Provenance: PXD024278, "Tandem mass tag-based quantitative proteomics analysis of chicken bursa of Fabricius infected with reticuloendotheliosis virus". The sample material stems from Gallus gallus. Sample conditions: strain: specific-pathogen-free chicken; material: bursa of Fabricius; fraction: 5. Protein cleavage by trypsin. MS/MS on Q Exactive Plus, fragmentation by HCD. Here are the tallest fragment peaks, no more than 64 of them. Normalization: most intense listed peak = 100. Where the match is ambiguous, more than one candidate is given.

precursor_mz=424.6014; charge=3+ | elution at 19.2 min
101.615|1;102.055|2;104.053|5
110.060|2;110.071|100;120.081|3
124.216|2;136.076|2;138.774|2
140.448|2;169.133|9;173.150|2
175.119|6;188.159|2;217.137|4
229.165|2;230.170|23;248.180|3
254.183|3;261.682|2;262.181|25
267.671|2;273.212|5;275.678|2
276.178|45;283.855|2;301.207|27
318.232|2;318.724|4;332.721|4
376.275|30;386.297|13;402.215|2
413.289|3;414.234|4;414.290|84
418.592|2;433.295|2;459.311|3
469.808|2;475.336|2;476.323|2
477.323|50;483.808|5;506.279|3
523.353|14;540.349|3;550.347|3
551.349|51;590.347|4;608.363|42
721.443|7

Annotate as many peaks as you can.
m/z 376.28: y1 +K[+229.1629]
m/z 477.32: y2 +T
m/z 608.36: y3 +M
m/z 721.44: y4 +L
m/z 301.21: b1 +[+229.1629]-A
m/z 414.29: b2 +L
m/z 551.35: b3 +H
m/z 276.18: b3++
m/z 332.72: b4++ +L
m/z 459.31: y2-H2O
m/z 590.35: y3-H2O
m/z 273.21: a1
m/z 386.30: a2
m/z 523.35: a3
m/z 104.05: imm M
m/z 110.07: imm H
m/z 230.17: whole tag

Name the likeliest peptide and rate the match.
[+229.1629]-ALHLMTK[+229.1629]
Confidence: 99%

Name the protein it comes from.
tRNA(His) guanylyltransferase (THG1L, A0A8V0YWL0), residues 75 to 81; number of other genes with the same peptide: 1.

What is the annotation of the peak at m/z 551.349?
The signal at m/z 551.349 is annotated b3: the first 3 residues (ALH), charge 1+.